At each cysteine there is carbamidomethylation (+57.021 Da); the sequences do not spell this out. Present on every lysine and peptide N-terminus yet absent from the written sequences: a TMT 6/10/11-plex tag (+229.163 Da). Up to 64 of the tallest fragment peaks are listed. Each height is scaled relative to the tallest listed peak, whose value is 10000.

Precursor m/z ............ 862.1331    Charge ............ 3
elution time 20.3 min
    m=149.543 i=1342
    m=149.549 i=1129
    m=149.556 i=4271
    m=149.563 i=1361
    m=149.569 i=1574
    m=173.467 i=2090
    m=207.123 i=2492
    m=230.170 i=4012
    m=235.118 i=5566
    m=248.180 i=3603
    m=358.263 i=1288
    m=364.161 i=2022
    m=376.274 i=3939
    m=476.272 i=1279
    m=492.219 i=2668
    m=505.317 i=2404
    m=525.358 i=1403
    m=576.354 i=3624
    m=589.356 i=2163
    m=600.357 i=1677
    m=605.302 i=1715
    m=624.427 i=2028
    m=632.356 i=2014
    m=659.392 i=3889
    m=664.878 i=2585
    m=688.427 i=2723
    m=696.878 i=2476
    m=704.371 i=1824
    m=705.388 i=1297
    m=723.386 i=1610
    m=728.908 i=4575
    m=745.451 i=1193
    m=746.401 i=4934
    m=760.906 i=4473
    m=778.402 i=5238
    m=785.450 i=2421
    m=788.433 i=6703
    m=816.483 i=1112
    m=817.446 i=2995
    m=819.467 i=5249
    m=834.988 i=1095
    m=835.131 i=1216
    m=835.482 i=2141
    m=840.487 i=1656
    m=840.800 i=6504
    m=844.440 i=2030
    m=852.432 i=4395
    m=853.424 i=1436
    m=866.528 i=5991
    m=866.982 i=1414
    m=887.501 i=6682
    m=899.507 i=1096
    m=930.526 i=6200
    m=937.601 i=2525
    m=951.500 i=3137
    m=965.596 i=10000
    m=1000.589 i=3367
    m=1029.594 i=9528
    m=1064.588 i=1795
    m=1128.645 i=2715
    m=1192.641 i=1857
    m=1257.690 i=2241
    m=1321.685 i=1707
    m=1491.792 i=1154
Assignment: M(+15.99)VLVGAGGVPHEQLVEM(+15.99)AEK (0.99)
PTMs: oxidation on M1 and oxidation on M17 | Formula: C107[13C]8H192N26[15N]2O34S2 | Bond coverage: 16 of 19 | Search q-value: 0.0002 | Observed mass: 2583.377 Da | Residues the ladder does not order: M1-V2, P10-H11
Ions assigned: cleaved tag = 230.170 | y1-H2O+ = 358.263 | int(PHE) = 364.161 | y1+ = 376.274 | b2+ = 476.272 | int(PHEQ) = 492.219 | y2+ = 505.317 | b3-CH4SO+ = 525.358 | y3+ = 576.354 | b3+ = 589.356 | int(PHEQL) = 605.302 | b4-CH4SO+ = 624.427 | b11++ = 632.356 | y4-CH4SO+ = 659.392 | b4+ = 688.427 | b12++ = 696.878 | int(PHEQLV) = 704.371 | y4+ = 723.386 | b5+ = 745.451 | y11-CH4SO++ = 746.401 | b13++ = 760.906 | y11++ = 778.402 | y5-CH4SO+ = 788.433 | b6+ = 816.483 | b14++ = 817.446 | precursor-CH4SO+++ = 840.800 | y5+ = 852.432 | b8-CH4SO+ = 866.528 | b15++ = 866.982 | y6-CH4SO+ = 887.501 | b8+ = 930.526 | y6+ = 951.500 | b9-CH4SO+ = 965.596 | y7-CH4SO+ = 1000.589 | b9+ = 1029.594 | y7+ = 1064.588 | y8-CH4SO+ = 1128.645 | y8+ = 1192.641 | y9-CH4SO+ = 1257.690 | y9+ = 1321.685 | y11-CH4SO+ = 1491.792

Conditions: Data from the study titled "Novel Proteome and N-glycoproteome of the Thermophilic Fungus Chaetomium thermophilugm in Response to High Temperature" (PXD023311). The material is from Thermochaetoides thermophila. Recorded for this sample: strain: CGMCC 3.17990; material: mycelium; medium: CCM medium; time: 3 days growth; temperature: 30, 50 and 55 °C mixed in one TMT set; fraction: 14. The proteins were cleaved with trypsin. The instrument in this experiment was Q Exactive Plus; ions were fragmented by HCD.